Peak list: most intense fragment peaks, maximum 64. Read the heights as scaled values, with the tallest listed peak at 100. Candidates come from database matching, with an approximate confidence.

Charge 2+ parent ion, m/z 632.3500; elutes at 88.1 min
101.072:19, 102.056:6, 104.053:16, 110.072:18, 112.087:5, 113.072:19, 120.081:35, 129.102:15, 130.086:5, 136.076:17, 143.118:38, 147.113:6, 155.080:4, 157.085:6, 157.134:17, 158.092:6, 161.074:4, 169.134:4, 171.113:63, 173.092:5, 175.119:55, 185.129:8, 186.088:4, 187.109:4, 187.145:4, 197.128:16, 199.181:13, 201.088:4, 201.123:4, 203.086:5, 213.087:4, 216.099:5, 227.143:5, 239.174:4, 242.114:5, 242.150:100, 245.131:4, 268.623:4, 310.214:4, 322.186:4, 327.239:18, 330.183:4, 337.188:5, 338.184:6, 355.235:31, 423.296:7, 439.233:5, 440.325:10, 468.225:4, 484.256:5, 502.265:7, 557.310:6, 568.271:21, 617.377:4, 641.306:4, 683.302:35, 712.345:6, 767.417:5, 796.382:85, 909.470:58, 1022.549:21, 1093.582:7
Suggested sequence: GLALILDETYR
Probability correct: 0.99
Modified residues: none
Formula: C57H94N14O18
Theoretical neutral mass: 1262.6871 Da
Bond coverage: 9 of 10
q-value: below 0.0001
Organism: Paracoccus denitrificans
Neutral mass: 1262.685 Da
Stretches of unproven order: G1-L2
Fragment annotation: 242.150 b3; 796.382 y6; 171.113 b2; 909.470 y7; 175.119 y1; 143.118 a2; 683.302 y5; 355.235 b4; 568.271 y4; 1022.549 y8; 327.239 a4; 157.134 internal-LA-CO; 136.076 imm Y; 185.129 internal-LA; 1093.582 y9; 158.092 y1-NH3; 338.184 y2; 102.056 imm E; 439.233 y3; 112.087 imm R-NH3

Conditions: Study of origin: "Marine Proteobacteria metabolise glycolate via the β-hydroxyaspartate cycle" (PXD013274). Sample: Paracoccus denitrificans PD1222. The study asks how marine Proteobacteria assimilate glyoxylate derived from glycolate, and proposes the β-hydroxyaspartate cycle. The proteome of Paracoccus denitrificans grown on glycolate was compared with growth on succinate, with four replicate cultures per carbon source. Sample conditions: strain: PD1222; material: cells; time: mid-exponential phase; extract: SDS lysate, tryptic peptides (SP3). Protein digestion was performed with trypsin. Acquired on Q Exactive.